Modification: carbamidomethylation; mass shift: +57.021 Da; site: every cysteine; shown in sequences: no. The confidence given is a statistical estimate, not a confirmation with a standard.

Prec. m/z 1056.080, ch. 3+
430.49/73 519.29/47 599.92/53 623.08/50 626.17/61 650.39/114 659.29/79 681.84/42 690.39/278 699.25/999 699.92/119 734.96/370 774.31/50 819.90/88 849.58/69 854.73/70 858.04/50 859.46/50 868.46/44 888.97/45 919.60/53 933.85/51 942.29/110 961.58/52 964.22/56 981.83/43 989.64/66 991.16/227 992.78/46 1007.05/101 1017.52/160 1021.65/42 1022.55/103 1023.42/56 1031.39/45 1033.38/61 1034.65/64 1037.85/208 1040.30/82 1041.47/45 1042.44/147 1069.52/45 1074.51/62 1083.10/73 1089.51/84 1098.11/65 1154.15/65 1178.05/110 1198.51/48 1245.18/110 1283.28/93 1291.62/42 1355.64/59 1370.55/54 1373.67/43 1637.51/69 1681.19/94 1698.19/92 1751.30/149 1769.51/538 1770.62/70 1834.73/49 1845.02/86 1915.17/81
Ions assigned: 699.25 -> y13^2, 734.96 -> y14^2 +A, 819.90 -> y16^2 +GL, 942.29 -> y19^2 +SGT, 1007.05 -> y20^2 +E, 1042.44 -> y21^2 +A, 1083.10 -> b9, 1154.15 -> b10 +A, 1283.28 -> b11 +E, 1769.51 -> b17, 1089.51 -> b21^2, 1245.18 -> b24^2 +PSQ, 659.29 -> y6-H2O, 650.39 -> y13-H3PO4^2, 1370.55 -> y14-H3PO4, 1033.38 -> y21-H2O^2, 1040.30 -> b21-H3PO4^2, 1770.62 -> b17 M+1
Peptide matches:
  SDCDSEEMEAESGTGLAPGSS[Phospho]PSQCSVSPK (0.50)
  SDCDSEEMEAESGTGLAPGSSPSQCSVS[Phospho]PK (0.15)
  SDCDSEEMEAESGTGLAPGS[Phospho]SPSQCSVSPK (0.15)
  SDCDSEEMEAESGTGLAPGSSPSQCS[Phospho]VSPK (0.05)
Protein: Aprataxin (Aptx, Q7TQC5) | Position in protein: 123-152 | Neutral mass: 3165.218 Da

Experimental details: The sample originates from Mus musculus. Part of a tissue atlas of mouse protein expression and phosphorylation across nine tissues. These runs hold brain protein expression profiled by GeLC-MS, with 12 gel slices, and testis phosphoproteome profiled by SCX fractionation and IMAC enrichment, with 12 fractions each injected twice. Recorded for this sample: run type: fraction series; material: testis; extract: phosphopeptides, SCX-IMAC enrichment; fraction: 3. Digested with trypsin. Acquisition details: instrument LTQ Orbitrap, fragmentation CID. Low-resolution MS/MS; allow 0.5 m/z on fragment masses.